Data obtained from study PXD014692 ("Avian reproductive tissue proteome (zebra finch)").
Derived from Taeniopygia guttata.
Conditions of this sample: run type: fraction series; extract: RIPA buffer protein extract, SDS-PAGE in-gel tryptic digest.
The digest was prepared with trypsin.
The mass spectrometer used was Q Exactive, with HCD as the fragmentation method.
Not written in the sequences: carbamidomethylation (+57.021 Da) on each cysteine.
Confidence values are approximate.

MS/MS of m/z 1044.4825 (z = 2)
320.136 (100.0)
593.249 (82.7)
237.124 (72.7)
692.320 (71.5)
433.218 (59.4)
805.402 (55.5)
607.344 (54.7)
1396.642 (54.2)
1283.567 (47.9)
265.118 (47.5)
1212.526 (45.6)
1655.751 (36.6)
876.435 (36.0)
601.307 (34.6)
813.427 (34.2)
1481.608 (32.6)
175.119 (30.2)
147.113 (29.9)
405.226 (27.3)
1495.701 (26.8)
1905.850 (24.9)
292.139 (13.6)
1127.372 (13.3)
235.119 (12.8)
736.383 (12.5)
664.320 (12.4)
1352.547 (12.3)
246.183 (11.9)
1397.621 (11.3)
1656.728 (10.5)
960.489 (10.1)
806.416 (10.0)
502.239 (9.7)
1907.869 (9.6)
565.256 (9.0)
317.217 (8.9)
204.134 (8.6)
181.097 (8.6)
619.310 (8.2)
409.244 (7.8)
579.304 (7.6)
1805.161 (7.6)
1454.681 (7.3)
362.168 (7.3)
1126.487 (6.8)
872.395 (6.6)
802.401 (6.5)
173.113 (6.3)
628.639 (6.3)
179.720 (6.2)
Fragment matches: 147.113 [y(1)]; 237.124 [internal TY-28]; 246.183 [y(2)]; 265.118 [internal TY]; 292.139 [a(3)]; 320.136 [b(3)]; 362.168 [internal PTY]; 405.226 [a(4)]; 409.244 [y(3)]; 433.218 [b(4)]; 565.256 [a(5)]; 593.249 [b(5)]; 607.344 [y(5)]; 664.320 [a(6)]; 692.320 [b(6)]; 736.383 [y(6)]; 805.402 [b(7)]; 876.435 [b(8)]; 1212.526 [y(10)]; 1283.567 [y(11)]; 1352.547 [b(12)]; 1396.642 [y(12)]; 1481.608 [b(13)]; 1495.701 [y(13)]; 1655.751 [y(14)]; 1905.850 [y(16)]
Suggested sequence: (pyro)-QAHLCVLASNCDEPTYVK
Match confidence: high, 99%
Modifications: cyclisation to pyroglutamate on the N-terminus | Mass error: +2.5 ppm | Intensity explained: 78% | Backbone bonds with an ion: 12 of 17 | Source protein: 40S ribosomal protein S12 (RPS12, A0A674H4V8) | Location: 191-208 | Species: Taeniopygia guttata | Measured neutral mass: 2086.950 Da